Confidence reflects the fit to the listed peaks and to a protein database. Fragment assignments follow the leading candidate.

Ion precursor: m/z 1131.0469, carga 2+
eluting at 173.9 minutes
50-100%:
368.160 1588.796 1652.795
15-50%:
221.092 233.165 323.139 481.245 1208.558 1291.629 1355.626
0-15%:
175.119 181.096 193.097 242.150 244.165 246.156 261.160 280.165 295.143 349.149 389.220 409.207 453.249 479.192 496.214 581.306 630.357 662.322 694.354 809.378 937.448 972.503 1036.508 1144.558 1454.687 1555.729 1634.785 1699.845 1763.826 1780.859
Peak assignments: 175.119 y1 +R; 246.156 y2 +A; 694.354 y6; 809.378 y7 +D; 937.448 y8 +Q; 1036.508 y9 +V; 1208.558 y11 +GD; 1355.626 y12 +F; 1454.687 y13 +V; 1555.729 y14 +T; 1652.795 y15 +P; 1780.859 y16 +Q; 221.092 b2 +GY; 368.160 b3 +F; 481.245 b4 +I; 630.357 y6-CH4SO; 1144.558 y11-CH4SO; 1291.629 y12-CH4SO; 1588.796 y15-CH4SO; 1634.785 y15-H2O; 1763.826 y16-NH3; 193.097 a2; 453.249 a4; 233.165 int. FI-CO; 242.150 int. IQ; 261.160 int. FI; 389.220 int. FIQ
Candidate: GYFIQPTVFGDVQDSM[Oxidation]TIAR
Confidence: 99%
Other possibilities: nothing close
PTMs: oxidation on M16; Calculated monoisotopic mass: 2260.0834 Da; Mass error: -1.8 ppm; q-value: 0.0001; Protein match: aldehyde dehydrogenase (NAD(+)) (ALDH2, A0A674GIA8); Organism: Taeniopygia guttata

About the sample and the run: This one is from Taeniopygia guttata. Experimental condition: run type: fraction series; extract: RIPA buffer protein extract, SDS-PAGE in-gel tryptic digest. Digest: trypsin. The peptide ions were fragmented by HCD; the mass spectrometer was Q Exactive.